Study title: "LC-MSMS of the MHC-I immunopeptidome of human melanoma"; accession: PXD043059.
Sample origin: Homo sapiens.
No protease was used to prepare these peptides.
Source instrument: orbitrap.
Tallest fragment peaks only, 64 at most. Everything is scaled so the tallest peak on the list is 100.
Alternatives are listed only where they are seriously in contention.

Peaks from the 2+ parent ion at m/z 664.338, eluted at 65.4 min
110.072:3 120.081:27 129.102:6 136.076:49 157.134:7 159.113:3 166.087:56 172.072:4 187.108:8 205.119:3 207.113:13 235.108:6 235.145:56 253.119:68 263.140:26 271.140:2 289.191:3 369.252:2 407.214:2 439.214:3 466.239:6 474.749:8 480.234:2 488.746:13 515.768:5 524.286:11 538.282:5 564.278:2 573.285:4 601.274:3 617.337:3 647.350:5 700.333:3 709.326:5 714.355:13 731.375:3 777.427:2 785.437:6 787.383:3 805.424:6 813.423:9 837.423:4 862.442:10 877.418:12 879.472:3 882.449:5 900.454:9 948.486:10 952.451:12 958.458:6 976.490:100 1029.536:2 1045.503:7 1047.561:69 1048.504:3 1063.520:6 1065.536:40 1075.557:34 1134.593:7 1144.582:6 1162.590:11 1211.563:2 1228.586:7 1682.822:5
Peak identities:
ion	m/z
b9	976.490
a10	1047.561
y2	253.119
y1	166.087
a2	235.145
imm Y	136.076
y10	1065.536
b10	1075.557
imm F	120.081
b2	263.140
b9++	488.746
y9	952.451
b11	1162.590
a9	948.486
b8	862.442
int. VS	187.108
a11	1134.593
y2-H2O	235.108
b7	805.424
b11-H2O	1144.582
b5	647.350
b10++	538.282
b11-NH3++	573.285
int. GN	172.072
y8	837.423
y10-NH3	1048.504
int. VS-CO	159.113
a7	777.427
b9-NH3++	480.234
int. GNV	271.140
y11-NH3	1211.563
Assignment: VYLDRGTGNVSF (99%)
Modified residues: none; Chemical formula: C59H90N16O19; Monoisotopic mass: 1326.6568 Da; Share of listed intensity explained: 78%; Backbone bonds with an ion: 9 of 11; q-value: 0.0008; Neutral mass: 1326.661 Da; Order taken from the database: V1-Y2, G6-T7